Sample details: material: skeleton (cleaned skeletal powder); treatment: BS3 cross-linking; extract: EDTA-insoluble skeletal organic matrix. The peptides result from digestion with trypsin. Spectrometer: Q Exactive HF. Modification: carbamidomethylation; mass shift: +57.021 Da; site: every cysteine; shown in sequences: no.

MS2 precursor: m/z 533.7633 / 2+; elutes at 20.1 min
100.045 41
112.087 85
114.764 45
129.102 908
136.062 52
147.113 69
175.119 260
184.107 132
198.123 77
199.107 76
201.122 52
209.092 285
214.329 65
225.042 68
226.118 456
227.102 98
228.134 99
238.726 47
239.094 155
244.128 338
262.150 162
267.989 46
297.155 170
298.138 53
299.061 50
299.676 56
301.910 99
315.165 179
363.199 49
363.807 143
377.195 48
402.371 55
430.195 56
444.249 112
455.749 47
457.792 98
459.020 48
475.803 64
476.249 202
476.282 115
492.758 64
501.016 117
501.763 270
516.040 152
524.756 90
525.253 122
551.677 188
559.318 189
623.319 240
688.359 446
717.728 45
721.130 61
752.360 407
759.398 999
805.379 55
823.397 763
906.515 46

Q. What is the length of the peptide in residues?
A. Its length is 9 residues.

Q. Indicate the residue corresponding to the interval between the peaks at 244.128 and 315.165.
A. For a gap of 71.037, the match is alanine (A), with residue mass 71.037.

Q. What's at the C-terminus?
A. Residue: arginine (R).

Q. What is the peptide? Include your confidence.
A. N(deam)KAEM(ox)TLSR (0.99)

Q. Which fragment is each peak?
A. {"y1+": 175.119, "y2+": 262.150, "y4+": 476.282, "y5+": 623.319, "y6+": 752.360, "y7+": 823.397, "y8++": 476.249, "b2+": 244.128, "b3+": 315.165, "b7+": 805.379, "y5-CH4SO+": 559.318, "y6-CH4SO+": 688.359, "y7-CH4SO+": 759.398, "y8-CH4SO++": 444.249, "b2-H2O+": 226.118, "b2-NH3+": 227.102, "b3-H2O+": 297.155, "b3-NH3+": 298.138, "precursor-CH4SO++": 501.763, "precursor-H2O++": 524.756, "precursor-NH3++": 525.253, "immonium R-NH3": 112.087}

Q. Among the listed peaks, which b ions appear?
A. b2, b3 and b7.

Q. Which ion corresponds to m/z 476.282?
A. You are looking at y4+ at m/z 476.282, which corresponds to the last 4 residues (TLSR), charge 1+.

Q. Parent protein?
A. Inactive pancreatic lipase-related protein 1 (Pnliprp1, A0A2B4SNE4), residues 224 to 232.

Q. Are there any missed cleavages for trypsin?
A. Yes, 1: after K2.